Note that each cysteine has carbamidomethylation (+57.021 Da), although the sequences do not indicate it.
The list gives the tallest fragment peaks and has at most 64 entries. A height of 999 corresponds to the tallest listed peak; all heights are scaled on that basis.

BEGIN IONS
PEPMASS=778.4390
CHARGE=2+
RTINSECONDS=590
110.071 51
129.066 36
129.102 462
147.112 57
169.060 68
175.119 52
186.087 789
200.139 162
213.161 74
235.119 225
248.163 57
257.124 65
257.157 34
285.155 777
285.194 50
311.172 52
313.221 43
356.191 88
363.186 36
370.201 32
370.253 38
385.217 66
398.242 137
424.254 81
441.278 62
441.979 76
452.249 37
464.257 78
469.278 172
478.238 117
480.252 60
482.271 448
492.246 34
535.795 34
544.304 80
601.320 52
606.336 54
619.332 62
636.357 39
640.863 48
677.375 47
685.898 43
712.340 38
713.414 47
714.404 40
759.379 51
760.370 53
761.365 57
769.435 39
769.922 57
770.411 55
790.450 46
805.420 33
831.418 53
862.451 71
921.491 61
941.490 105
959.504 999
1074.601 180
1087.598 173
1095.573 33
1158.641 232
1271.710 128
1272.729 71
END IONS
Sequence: GQVLAKPGSVHPHKT [near certain, 99%]
Mods: none | Calculated monoisotopic mass: 1554.8631 Da | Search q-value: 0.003 | Specificity: one end was not made by the enzyme | Order not fixed by the main ion series: G1-Q2, S9-V10, K14-T15
Ions assigned: H immonium (110.071); b2-NH3 (169.060); b2 (186.087); int(AK) (200.139); int(VL) (213.161); int(HP) (235.119); y2 (248.163); a3 (257.157); b3 (285.155); int(LAK) (313.221); y3 (385.217); b4 (398.242); a5 (441.278); b5-NH3 (452.249); y4-H2O (464.257); b5 (469.278); int(PGSVH) (478.238); y9²⁺ (480.252); y4 (482.271); y10-NH3²⁺ (535.795); y10²⁺ (544.304); y5-H2O (601.320); y5 (619.332); y12²⁺ (636.357); y13-NH3²⁺ (677.375); y13²⁺ (685.898); p-H2O²⁺ (769.435); p-NH3²⁺ (769.922); y7 (805.420); y8 (862.451); y9-H2O (941.490); y9 (959.504); b11 (1074.601); y10 (1087.598); y11 (1158.641); y12 (1271.710)

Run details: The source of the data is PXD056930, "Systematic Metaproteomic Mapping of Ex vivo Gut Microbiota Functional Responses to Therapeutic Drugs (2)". Digestion was done with trypsin. Which instrument and fragmentation? Orbitrap Exploris 480 and HCD.